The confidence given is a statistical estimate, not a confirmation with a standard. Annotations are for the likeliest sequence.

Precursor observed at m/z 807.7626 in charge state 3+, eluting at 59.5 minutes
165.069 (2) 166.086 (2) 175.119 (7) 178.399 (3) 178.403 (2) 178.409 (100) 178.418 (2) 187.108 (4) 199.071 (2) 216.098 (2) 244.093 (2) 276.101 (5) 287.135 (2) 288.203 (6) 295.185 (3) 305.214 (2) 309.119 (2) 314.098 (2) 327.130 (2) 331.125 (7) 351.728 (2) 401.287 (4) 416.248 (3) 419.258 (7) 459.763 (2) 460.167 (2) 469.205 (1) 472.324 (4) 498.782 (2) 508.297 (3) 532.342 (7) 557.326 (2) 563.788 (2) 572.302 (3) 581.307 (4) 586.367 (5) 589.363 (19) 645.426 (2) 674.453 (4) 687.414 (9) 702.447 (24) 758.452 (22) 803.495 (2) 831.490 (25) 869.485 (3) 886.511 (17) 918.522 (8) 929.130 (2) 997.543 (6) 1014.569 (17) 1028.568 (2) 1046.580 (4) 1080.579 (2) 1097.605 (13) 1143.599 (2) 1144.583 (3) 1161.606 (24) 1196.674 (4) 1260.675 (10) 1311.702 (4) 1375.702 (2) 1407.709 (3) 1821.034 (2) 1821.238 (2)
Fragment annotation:
831.490: b(5)+
702.447: b(4)+
1161.606: b(8)+
758.452: y(7)+
589.363: b(3)+
886.511: y(8)+
1014.569: y(9)+
1097.605: y(10)-CH4SO+
1260.675: b(9)+
687.414: y(6)+
918.522: b(6)+
175.119: y(1)+
331.125: internal-SQD
532.342: b(2)+
419.258: b(1)+
288.203: y(2)+
997.543: y(9)-NH3+
276.101: internal-M[Oxidation]Q
586.367: y(5)+
581.307: y(10)++
472.324: y(4)+
1311.702: y(12)-CH4SO+
674.453: a(4)+
1196.674: y(11)-CH4SO+
401.287: y(3)+
1046.580: b(7)+
869.485: y(8)-NH3+
1144.583: b(8)-NH3+
572.302: y(10)-H2O++
1407.709: b(10)+
460.167: internal-ESQD
1028.568: b(7)-H2O+
498.782: y(9)-H2O++
216.098: internal-SQ
1375.702: y(12)+
803.495: a(5)+
1143.599: b(8)-H2O+
244.093: internal-QD
287.135: internal-ATN
305.214: whole tag
What it could be: {"[TMTpro]-NLGIESQDVM[Oxidation]QQATNAILR": 0.99}
Formula: C95[13C]7H174N28[15N]2O35S
Precursor mass error: +0.2 ppm
Backbone bonds with an ion: 18 of 18
From protein: Probable ATP-dependent RNA helicase DDX46 (DDX46, Q7L014)

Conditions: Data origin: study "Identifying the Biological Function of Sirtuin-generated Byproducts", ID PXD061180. The biological material was derived from Homo sapiens. Recorded for this sample: strain: HCT116; material: cell lysate; extract: soluble fraction after 48-58 °C heat gradient; multiplexed treatments: water control, O-acetyl-ADP-ribose, ADP-ribose, nicotinamide, NAD, AMP (1 mM each). Digestion of the proteins employed trypsin. Mass spectrometer: Orbitrap Fusion Lumos. Fragmentation method: HCD.